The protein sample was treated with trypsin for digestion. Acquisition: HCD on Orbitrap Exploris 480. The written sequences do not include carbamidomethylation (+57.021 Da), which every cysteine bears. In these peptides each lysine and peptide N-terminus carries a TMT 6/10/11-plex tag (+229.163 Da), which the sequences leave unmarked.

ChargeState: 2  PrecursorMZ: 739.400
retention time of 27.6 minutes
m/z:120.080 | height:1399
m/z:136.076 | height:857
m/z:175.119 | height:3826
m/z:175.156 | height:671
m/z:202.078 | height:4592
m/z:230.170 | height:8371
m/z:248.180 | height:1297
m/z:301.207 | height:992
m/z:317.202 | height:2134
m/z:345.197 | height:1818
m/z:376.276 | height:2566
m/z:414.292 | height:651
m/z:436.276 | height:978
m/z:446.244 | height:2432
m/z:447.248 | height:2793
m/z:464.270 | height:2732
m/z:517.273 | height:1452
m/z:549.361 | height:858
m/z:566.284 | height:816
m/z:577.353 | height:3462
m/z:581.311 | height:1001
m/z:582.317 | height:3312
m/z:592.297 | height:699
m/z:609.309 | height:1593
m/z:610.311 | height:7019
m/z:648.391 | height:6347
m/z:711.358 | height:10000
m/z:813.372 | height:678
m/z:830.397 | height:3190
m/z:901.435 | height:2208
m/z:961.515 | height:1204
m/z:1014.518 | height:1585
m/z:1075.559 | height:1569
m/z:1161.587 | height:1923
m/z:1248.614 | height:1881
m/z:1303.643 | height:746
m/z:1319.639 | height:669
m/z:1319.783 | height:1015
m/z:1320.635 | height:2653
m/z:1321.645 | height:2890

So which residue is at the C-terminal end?
R (arginine).

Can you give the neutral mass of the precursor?
1476.785 Da [(m/z − 1.00728) × 2].

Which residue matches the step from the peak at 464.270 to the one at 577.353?
With a residue mass of 113.084, leucine or isoleucine (L/I) matches the gap of 113.083.

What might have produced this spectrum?
SFLAPSENVER (fairly confident)

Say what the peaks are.
175.119 = y1 | 517.273 = y4 | 830.397 = y7 | 901.435 = y8 | 1014.518 = y9 | 1161.587 = y10 | 317.202 = b1 | 464.270 = b2 | 577.353 = b3 | 648.391 = b4 | 961.515 = b7 | 1075.559 = b8 | 813.372 = y7-NH3 | 436.276 = a2 | 549.361 = a3 | 120.080 = imm. F | 230.170 = cleaved tag